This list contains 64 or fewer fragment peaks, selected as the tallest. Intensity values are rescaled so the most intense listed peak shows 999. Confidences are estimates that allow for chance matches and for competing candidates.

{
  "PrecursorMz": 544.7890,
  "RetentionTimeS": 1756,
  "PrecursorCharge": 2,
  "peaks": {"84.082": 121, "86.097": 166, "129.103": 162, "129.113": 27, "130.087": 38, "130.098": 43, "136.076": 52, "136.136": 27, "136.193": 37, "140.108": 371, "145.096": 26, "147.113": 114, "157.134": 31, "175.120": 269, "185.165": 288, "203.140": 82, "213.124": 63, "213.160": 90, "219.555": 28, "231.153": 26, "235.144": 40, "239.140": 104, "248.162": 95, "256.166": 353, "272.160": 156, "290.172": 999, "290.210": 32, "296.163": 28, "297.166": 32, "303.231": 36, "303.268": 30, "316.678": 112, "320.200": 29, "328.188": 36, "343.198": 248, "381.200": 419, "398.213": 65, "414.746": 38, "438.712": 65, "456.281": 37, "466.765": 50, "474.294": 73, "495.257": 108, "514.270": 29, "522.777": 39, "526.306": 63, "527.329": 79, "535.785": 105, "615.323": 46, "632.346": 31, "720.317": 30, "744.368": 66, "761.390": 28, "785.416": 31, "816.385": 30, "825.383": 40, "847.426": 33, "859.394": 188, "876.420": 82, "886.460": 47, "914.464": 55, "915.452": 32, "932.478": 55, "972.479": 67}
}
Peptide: VLDETARER
Match probability: 0.99
Mass error: +1.2 ppm
Share of listed intensity explained: 37%
Bond coverage: 6 of 8
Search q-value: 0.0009
From protein: Lamin-B2 (LMNB2, Q03252)
Position in protein: 106-114
Taxon: Homo sapiens
Measured neutral mass: 1087.563 Da
Matched peaks: 175.120 [y1], 632.346 [y5], 316.678 [y5(2+)], 761.390 [y6], 381.200 [y6(2+)], 876.420 [y7], 438.712 [y7(2+)], 495.257 [y8(2+)], 213.160 [b2], 328.188 [b3], 785.416 [b7], 914.464 [b8], 514.270 [y4-NH3], 615.323 [y5-NH3], 744.368 [y6-NH3], 859.394 [y7-NH3], 972.479 [y8-NH3], 185.165 [a2], 886.460 [a8], 535.785 [p-H2O(2+)], 86.097 [imm. L/I], 129.113 [imm. R]

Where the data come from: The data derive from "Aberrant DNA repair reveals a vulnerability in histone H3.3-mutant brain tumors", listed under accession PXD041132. Organism(s): Homo sapiens. The sample: strain: U2OS; material: cells (histone gel bands from total extract). The digesting enzyme was trypsin. Instrument = Q Exactive HF; fragmentation = HCD.